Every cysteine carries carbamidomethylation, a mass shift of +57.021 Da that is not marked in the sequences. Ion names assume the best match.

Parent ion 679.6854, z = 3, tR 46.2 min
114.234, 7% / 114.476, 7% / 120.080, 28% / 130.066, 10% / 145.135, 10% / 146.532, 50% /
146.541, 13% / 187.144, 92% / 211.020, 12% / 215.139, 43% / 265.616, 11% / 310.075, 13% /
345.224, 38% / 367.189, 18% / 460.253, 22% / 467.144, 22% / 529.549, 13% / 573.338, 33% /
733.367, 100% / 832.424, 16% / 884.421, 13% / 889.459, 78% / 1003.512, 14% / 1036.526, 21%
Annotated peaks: 345.224 is y3 +LGR | 460.253 is y4 +D | 573.338 is y5 +L | 733.367 is y6 +C | 367.189 is y6++ | 889.459 is y8 +GV | 1036.526 is y9 +F | 215.139 is b2 +TI | 187.144 is a2 | 120.080 is immonium F
First choice: TIVGSITNTNFGVCLDLGR [fairly high, 90%]
Mass error: -0.8 ppm
Explained intensity: 69%
Bonds covered: 7 of 18
Protein's organism: Bos taurus
Precursor neutral mass: 2036.034 Da
Order not shown by the fragments: T1-I2, V3-N10, G12-V13, L17-R19

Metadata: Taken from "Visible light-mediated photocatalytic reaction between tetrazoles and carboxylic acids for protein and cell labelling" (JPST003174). Protease: trypsin. How were the ions fragmented? By HCD.